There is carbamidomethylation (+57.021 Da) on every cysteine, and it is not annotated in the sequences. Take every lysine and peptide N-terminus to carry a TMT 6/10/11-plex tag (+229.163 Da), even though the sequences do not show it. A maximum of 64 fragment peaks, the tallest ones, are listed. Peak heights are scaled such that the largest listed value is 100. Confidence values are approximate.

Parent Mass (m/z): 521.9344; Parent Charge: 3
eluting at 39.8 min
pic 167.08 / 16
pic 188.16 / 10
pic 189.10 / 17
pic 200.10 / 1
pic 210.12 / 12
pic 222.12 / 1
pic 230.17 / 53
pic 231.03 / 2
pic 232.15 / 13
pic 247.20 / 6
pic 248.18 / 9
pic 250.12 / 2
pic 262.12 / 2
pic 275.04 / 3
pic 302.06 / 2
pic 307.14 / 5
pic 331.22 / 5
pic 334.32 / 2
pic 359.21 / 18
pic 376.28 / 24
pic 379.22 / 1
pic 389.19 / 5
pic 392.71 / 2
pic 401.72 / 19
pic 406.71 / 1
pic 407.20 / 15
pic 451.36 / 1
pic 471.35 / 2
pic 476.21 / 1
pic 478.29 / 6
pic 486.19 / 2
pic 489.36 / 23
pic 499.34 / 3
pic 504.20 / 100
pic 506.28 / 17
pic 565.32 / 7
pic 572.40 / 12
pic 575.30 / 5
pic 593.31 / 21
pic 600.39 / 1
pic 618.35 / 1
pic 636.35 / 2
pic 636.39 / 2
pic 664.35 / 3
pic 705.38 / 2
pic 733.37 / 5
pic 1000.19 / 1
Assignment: EFSAS[Phospho]PM[Oxidation]LK (0.99)
Modifications: phosphorylation on S5 and oxidation on M7; Elemental formula: C61[13C]8H113N12[15N]2O22PS; Error: -0.5 ppm; Share of listed intensity explained: 44%; Cleavages seen: 7 of 8; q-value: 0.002; From protein: Serine/arginine repetitive matrix protein 2 (SRRM2, Q9UQ35); Measured neutral mass: 1562.781 Da; Peptide ends: one end was not made by the enzyme; Stretches of unproven order: S5-P6
Peaks accounted for: whole tag (230.17); y1 (376.28); y2 (489.36); b3 (593.31); b1 (359.21); b2 (506.28); y3-CH4SO (572.40); a3 (565.32); a2 (478.29); b3-H2O (575.30); b5-H3PO4 (733.37); a1 (331.22); b4 (664.35); a4 (636.35); y2-H2O (471.35); y3 (636.39)

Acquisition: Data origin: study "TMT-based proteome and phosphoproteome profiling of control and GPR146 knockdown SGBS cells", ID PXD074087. Species sampled: Homo sapiens. Conditions of this sample: strain: SGBS; material: preadipocyte cells; extract: TiO2-enriched phosphopeptides; multiplexed conditions: control and GPR146 knockdown, 3 replicates each. Digested with trypsin. The peptide ions were fragmented by HCD; the mass spectrometer was Orbitrap Fusion Lumos.